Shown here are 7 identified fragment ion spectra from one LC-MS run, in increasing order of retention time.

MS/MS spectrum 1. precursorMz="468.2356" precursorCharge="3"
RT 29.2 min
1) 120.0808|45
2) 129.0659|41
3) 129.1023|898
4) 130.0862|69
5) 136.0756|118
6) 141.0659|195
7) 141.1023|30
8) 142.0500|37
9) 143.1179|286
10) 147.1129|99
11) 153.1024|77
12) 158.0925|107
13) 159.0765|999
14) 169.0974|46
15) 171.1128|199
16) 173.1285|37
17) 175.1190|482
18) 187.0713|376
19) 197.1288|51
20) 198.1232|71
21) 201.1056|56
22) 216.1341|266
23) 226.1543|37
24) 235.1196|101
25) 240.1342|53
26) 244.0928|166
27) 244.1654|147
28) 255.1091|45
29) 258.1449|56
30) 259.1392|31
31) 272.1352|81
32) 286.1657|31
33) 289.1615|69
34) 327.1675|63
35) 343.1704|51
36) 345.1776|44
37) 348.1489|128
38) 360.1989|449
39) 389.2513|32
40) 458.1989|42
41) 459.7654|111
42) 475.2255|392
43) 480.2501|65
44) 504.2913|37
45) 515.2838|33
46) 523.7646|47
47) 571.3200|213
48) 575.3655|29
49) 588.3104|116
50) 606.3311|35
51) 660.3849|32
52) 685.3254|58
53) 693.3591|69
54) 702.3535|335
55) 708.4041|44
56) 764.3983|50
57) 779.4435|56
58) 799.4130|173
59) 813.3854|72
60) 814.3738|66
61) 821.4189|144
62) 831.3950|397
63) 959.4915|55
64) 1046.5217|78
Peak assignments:
129.0659 AG internal
143.1179 GL-CO internal
158.0925 y1-NH3
159.0765 a2
171.1128 GL internal
175.1190 y1
187.0713 b2
198.1232 SK-H2O internal
216.1341 SK internal
240.1342 KE-H2O internal
244.0928 b3
258.1449 KE internal
272.1352 y2-NH3
289.1615 y2
327.1675 SKE-H2O internal
343.1704 y3-NH3
345.1776 SKE internal
360.1989 y3
458.1989 y4-NH3
475.2255 y4
480.2501 y8^2+
523.7646 y9^2+
588.3104 y5
685.3254 y6-NH3
702.3535 y6
813.3854 y7-H2O
814.3738 y7-NH3
831.3950 y7
959.4915 y8
1046.5217 y9
Possible identities:
* DAGLSKENIDANR (99%)
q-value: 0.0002
Taxon: Treponema denticola

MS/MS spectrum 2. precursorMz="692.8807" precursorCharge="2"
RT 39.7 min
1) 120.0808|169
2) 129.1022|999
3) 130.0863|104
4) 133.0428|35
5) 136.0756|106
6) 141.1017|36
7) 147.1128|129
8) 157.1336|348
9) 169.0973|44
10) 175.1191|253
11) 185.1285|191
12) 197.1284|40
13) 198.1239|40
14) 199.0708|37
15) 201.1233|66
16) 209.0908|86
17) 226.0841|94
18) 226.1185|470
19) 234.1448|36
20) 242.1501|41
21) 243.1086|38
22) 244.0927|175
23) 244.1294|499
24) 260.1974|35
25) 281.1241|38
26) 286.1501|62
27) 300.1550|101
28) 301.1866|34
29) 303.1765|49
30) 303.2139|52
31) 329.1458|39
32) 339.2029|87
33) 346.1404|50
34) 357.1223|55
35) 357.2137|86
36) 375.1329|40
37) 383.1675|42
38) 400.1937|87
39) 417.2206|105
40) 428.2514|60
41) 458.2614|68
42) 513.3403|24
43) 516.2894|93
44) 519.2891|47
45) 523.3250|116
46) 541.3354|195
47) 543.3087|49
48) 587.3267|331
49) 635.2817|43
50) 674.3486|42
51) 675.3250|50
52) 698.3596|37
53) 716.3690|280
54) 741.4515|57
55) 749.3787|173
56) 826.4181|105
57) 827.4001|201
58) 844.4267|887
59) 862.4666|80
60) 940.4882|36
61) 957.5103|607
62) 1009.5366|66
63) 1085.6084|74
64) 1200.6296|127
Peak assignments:
157.1336 a2
175.1191 y1
185.1285 b2
242.1501 IQ internal
243.1086 NQ internal
244.1294 DK internal
286.1501 y2-NH3
300.1550 b3
303.1765 y2
329.1458 QEA internal
357.2137 LDK internal
400.1937 y3-NH3
417.2206 y3
428.2514 b4
513.3403 a5
516.2894 y4
523.3250 b5-H2O
541.3354 b5
543.3087 y9^2+
587.3267 y5
698.3596 y6-H2O
716.3690 y6
826.4181 y7-H2O
827.4001 y7-NH3
844.4267 y7
940.4882 y8-NH3
957.5103 y8
1085.6084 y9
1200.6296 y10
Possible identities:
* ALDKIQEAVNQR (99%)
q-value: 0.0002
Taxon: Treponema denticola

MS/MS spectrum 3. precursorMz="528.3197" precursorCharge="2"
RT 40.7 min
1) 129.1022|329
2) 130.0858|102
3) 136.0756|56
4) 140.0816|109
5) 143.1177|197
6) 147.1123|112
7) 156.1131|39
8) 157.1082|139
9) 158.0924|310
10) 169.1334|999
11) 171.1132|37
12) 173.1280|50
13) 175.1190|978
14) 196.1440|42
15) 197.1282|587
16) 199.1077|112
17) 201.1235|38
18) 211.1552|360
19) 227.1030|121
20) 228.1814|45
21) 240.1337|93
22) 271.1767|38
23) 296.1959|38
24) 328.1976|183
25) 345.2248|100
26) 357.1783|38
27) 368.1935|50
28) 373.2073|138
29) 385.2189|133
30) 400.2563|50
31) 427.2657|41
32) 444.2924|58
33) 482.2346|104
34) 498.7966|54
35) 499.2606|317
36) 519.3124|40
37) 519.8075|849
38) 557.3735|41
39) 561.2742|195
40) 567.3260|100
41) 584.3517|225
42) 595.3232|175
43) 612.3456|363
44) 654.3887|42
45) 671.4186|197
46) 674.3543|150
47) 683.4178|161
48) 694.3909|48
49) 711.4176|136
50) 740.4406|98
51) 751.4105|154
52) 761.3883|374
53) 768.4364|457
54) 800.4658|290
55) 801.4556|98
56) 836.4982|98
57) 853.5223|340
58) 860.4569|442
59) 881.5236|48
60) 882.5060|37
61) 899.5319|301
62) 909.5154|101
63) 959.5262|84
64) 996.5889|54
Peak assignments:
143.1177 GI-CO internal
157.1082 y1-H2O
158.0924 y1-NH3
171.1132 GI internal
175.1190 y1
228.1814 a2
271.1767 y2-NH3
328.1976 y3-NH3
345.2248 y3
357.1783 ENI internal
368.1935 b3-NH3
385.2189 b3
427.2657 y4-NH3
444.2924 y4
482.2346 b4-NH3
499.2606 b4
519.3124 p-H2O^2+
519.8075 p-NH3^2+
557.3735 y5
584.3517 a5
595.3232 b5-NH3
612.3456 b5
654.3887 y6-NH3
671.4186 y6
683.4178 a6
694.3909 b6-NH3
711.4176 b6
740.4406 a7
751.4105 b7-NH3
768.4364 b7
800.4658 y7
853.5223 a8
881.5236 b8
882.5060 y8-NH3
899.5319 y8
Possible identities:
* RVENIVGIR (99%)
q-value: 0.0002
Taxon: Treponema denticola

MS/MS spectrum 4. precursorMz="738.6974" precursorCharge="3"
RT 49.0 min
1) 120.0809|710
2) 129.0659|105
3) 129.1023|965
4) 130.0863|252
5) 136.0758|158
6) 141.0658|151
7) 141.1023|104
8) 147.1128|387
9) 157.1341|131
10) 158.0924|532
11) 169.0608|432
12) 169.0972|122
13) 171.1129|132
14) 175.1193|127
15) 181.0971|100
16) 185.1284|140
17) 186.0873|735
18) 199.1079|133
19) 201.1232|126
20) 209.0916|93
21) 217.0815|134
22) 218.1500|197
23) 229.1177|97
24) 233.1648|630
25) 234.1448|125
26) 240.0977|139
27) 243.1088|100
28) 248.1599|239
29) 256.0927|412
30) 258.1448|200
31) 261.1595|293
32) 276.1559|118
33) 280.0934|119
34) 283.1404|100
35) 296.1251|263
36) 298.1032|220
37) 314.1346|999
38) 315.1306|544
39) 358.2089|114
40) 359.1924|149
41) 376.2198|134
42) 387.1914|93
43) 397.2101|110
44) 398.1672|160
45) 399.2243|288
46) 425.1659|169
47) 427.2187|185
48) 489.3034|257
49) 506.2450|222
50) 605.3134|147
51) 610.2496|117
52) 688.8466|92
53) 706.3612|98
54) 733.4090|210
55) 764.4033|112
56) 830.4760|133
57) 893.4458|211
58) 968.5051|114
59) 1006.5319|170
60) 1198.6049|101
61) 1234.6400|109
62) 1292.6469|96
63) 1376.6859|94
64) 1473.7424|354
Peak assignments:
129.1023 y1-H2O
130.0863 y1-NH3
147.1128 y1
158.0924 a2
169.0608 b2-NH3
186.0873 b2
258.1448 y2-H2O
276.1559 y2
283.1404 PAN internal
296.1251 PTD-H2O internal
298.1032 b3-NH3
314.1346 PTD internal
315.1306 b3
387.1914 y3-H2O
397.2101 DLPA internal
398.1672 PAND internal
427.2187 PTDL internal
506.2450 y4
605.3134 y5
610.2496 b6-H2O
688.8466 y12^2+
733.4090 y6
893.4458 y16-NH3^2+
1376.6859 y12
1473.7424 y13
Possible identities:
* NAEPTDLPANDETIKVTEEK (90%)
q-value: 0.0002
Taxon: Treponema denticola

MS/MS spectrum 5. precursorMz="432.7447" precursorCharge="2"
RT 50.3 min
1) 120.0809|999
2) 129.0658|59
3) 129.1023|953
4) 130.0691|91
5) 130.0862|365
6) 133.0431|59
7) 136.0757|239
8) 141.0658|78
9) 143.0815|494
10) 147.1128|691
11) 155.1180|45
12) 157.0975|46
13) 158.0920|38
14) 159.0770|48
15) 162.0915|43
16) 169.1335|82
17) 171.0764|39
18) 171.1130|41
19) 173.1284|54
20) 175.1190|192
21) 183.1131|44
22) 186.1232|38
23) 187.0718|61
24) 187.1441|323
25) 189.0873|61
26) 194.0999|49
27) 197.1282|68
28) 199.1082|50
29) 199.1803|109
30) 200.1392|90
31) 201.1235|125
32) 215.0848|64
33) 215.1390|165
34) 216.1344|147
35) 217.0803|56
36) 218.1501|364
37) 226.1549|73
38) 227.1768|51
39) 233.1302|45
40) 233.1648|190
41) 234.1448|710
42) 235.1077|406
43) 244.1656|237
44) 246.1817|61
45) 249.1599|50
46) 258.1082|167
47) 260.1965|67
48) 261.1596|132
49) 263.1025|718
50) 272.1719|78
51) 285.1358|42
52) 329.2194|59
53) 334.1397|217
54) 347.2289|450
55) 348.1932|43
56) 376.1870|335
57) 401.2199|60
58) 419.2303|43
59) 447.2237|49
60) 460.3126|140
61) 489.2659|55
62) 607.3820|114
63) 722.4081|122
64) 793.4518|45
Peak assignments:
120.0809 Imm-F
129.1023 y1-H2O
130.0862 y1-NH3
143.0815 b2
147.1128 y1
159.0770 AD-CO internal
173.1284 LS-CO internal
183.1131 LS-H2O internal
187.0718 AD internal
199.1803 IL-CO internal
201.1235 LS internal
216.1344 y2-H2O
227.1768 IL internal
233.1648 FI-CO internal
234.1448 y2
235.1077 DF-CO internal
258.1082 b3
261.1596 FI internal
263.1025 DF internal
329.2194 y3-H2O
334.1397 ADF internal
347.2289 y3
376.1870 DFI internal
447.2237 ADFI internal
460.3126 y4
607.3820 y5
722.4081 y6
793.4518 y7
Possible identities:
* AADFILSK (99%)
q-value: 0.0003
Taxon: Treponema denticola

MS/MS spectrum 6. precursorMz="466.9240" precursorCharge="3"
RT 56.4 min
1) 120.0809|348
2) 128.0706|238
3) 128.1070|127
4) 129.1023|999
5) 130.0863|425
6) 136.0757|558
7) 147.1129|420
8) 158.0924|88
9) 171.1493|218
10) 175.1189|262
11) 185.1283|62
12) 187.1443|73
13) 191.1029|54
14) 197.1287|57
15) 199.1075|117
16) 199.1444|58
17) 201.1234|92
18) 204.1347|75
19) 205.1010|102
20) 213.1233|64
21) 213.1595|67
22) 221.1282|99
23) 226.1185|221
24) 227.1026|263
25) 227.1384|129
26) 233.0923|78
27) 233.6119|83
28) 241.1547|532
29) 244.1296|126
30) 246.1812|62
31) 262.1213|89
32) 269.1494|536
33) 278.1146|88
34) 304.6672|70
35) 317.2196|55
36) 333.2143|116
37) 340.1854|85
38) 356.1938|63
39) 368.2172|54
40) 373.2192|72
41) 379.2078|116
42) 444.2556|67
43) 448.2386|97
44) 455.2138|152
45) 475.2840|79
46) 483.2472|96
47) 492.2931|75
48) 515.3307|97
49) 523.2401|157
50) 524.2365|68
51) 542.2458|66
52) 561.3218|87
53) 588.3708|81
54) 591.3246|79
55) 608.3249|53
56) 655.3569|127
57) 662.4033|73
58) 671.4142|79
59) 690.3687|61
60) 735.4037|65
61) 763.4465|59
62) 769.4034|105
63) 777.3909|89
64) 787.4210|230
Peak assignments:
120.0809 Imm-F
158.0924 y1-NH3
175.1189 y1
205.1010 b3^2+
233.6119 b4^2+
262.1213 b5^2+
373.2192 y6-H2O^2+
515.3307 y4
523.2401 b5
662.4033 y5
763.4465 y6
Possible identities:
* RDHGGITFLNLR (90%)
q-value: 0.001
Taxon: Treponema denticola
Probably mixed in: YNYLGFR (2+, m/z 466.73): b2 278.1146, y3 379.2078, y4 492.2931, y5 655.3569, y6 769.4034

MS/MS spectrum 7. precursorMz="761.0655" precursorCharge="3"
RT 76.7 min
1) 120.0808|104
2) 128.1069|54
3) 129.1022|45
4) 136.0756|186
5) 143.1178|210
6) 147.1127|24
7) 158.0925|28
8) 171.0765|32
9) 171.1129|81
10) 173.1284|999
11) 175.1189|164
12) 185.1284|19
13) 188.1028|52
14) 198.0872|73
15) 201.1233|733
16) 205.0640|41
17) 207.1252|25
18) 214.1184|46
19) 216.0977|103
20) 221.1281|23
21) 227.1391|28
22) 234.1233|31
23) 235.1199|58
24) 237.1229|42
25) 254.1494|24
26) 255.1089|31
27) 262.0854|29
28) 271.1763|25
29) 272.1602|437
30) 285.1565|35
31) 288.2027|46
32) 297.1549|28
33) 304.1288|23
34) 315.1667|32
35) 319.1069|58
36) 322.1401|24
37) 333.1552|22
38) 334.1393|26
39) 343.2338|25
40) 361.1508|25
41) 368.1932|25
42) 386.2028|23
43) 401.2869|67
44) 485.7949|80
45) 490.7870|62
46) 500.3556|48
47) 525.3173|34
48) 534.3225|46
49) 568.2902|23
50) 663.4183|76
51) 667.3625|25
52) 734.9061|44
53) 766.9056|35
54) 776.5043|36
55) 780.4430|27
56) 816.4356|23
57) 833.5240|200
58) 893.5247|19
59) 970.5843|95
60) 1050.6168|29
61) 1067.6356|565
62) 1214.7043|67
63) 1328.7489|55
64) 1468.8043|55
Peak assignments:
120.0808 Imm-F
136.0756 Imm-Y
143.1178 AV-CO internal
158.0925 y1-NH3
171.1129 AV internal
173.1284 a2
175.1189 y1
185.1284 IA internal
188.1028 NT-CO internal
198.0872 NT-H2O internal
201.1233 b2
205.0640 GM(+15.99) internal
207.1252 PH-CO internal
214.1184 VN internal
216.0977 NT internal
235.1199 PH internal
254.1494 b3-H2O
262.0854 M(+15.99)N internal
271.1763 y2-NH3
272.1602 b3
285.1565 AVN internal
288.2027 y2
297.1549 VNT-H2O internal
304.1288 TYG-H2O internal
315.1667 VNT internal
319.1069 GM(+15.99)N internal
322.1401 TYG internal
386.2028 AVNT internal
401.2869 y3
485.7949 y8^2+
500.3556 y4
534.3225 y9^2+
568.2902 PHGLY internal
663.4183 y5
734.9061 y13-CH4SO^2+
766.9056 y13^2+
776.5043 y6
833.5240 y7
970.5843 y8
1050.6168 y9-NH3
1067.6356 y9
1214.7043 y10
1328.7489 y11
1468.8043 y13-CH4SO
Possible identities:
* SIAVNTYGM(+15.99)NFPHGLYVLLR (99%)
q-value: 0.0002
Taxon: Treponema denticola

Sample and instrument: The sample under study is from Treponema denticola ATCC 35405. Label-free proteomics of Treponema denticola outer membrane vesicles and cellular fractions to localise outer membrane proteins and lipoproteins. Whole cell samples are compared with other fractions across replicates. The digesting enzyme was trypsin. Instrument = Q Exactive.